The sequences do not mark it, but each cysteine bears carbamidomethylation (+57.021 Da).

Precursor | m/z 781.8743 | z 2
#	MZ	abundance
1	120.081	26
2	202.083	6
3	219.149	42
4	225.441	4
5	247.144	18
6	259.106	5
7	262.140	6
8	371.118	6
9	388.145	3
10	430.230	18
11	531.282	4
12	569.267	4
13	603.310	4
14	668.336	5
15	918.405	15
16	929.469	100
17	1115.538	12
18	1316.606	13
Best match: FVSNGEPGTAQNVDK - fairly high, 90%
PTMs: none
Formula: C66H103N19O25
Calculated monoisotopic mass: 1561.7372 Da
Cleavages seen: 5 of 14
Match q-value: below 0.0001
Assigned peaks:
| m/z | ion |
|---|---|
| 929.469 | y9 |
| 219.149 | a2 |
| 120.081 | Imm-F |
| 247.144 | b2 |
| 1316.606 | y13 |
| 1115.538 | y11 |
| 262.140 | y2 |
| 202.083 | internal SN |
| 259.106 | internal SNG |
| 569.267 | internal PGTAQN |
| 603.310 | y5 |
| 388.145 | internal SNGE |

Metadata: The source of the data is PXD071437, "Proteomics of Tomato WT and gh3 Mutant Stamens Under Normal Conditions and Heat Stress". Organism(s): Solanum lycopersicum. Sample conditions: strain: Micro-Tom; material: stamens from 10 mm floral buds. Protease: trypsin. Instrument = Q Exactive.